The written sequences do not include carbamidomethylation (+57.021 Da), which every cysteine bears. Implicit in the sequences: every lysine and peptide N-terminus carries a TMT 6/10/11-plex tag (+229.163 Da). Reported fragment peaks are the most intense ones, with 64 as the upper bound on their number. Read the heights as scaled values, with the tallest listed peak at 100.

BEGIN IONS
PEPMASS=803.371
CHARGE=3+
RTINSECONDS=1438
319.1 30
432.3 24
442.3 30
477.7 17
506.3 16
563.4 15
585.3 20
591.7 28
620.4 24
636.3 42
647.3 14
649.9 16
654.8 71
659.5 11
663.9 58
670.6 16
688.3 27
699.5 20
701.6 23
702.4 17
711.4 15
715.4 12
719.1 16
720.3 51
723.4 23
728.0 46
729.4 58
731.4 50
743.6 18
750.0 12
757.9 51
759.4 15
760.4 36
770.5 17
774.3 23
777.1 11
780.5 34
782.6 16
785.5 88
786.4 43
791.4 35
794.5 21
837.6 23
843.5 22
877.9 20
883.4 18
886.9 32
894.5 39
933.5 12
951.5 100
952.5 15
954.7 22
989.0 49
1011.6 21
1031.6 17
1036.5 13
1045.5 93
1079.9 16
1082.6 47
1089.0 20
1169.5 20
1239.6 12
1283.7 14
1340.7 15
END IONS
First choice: HSSGGGGGGAGGGGGSMGGGGSGFISGR
How sure: 99%
Mods: only the fixed ones | Monoisotopic mass: 2407.0886 Da | Bonds covered: 16 of 27 | Source protein: Protein AF-17 (MLLT6, P55198) | Neutral mass: 2407.091 Da
Annotated peaks: y3 319.1, y4 432.3, b9^2+ 442.3, b10^2+ 477.7, b11^2+ 506.3, b13^2+ 563.4, y13^2+ 585.3, b15^2+ 620.4, y6 636.3, b16-18^2+ 654.8, b16^2+ 663.9, y17^2+ 699.5, y18-18^2+ 719.1, y7 723.4, y18^2+ 728.0, b17^2+ 729.4, b18^2+ 757.9, y8 780.5, y9 837.6, b21^2+ 843.5, y23^2+ or b22-18^2+ 877.9, b9 883.4, b22^2+ 886.9, y10 894.5, y11-18 933.5, y11 951.5, y11 iso1 952.5, b10 954.7, b24^2+ 989.0, b11 1011.6, b25-18^2+ 1036.5, b25^2+ 1045.5, y12 1082.6, b26^2+ 1089.0, y13 1169.5, b15 1239.6, y15 1283.7, y16 1340.7

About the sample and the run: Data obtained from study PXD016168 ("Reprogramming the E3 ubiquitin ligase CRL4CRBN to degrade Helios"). The specimen is from Homo sapiens. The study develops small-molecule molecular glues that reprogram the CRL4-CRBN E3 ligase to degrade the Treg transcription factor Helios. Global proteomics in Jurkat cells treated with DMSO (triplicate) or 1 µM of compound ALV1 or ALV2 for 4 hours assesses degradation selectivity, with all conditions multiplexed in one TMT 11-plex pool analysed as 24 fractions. Sample conditions: run type: fraction series; strain: Jurkat; material: cells; health: T-cell acute lymphoblastic leukemia cell line; time: 4 hours; tmt channels: vehicle (DMSO) x3, ALV1 1 µM, ALV2 1 µM; fraction: 20. Peptides were produced with trypsin as the protease. Precursors were fragmented using CID; instrument: Orbitrap Fusion Lumos. Fragment masses are of low resolution, good to about 0.5 m/z.